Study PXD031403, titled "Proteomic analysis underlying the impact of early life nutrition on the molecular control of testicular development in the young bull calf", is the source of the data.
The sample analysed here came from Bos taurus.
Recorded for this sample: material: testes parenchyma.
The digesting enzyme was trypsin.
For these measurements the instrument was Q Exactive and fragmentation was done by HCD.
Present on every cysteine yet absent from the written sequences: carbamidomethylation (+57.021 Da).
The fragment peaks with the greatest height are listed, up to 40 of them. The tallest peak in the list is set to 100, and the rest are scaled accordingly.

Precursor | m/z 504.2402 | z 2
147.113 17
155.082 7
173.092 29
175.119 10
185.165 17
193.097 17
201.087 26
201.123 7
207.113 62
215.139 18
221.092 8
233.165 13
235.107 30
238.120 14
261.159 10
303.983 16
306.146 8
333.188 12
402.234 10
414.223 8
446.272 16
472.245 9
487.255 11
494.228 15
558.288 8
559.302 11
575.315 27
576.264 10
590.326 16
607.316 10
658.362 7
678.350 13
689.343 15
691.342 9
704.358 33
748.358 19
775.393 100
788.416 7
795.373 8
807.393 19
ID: AEEALSEMK
Est. probability: 99%
Chemical formula: C41H70N10O17S; Calculated monoisotopic mass: 1006.4641 Da; Share of listed intensity explained: 18%; Measured neutral mass: 1006.466 Da
Fragment matches: {"147.113": "y1", "494.228": "y4", "607.316": "y5", "678.350": "y6", "807.393": "y7", "201.087": "b2", "173.092": "a2"}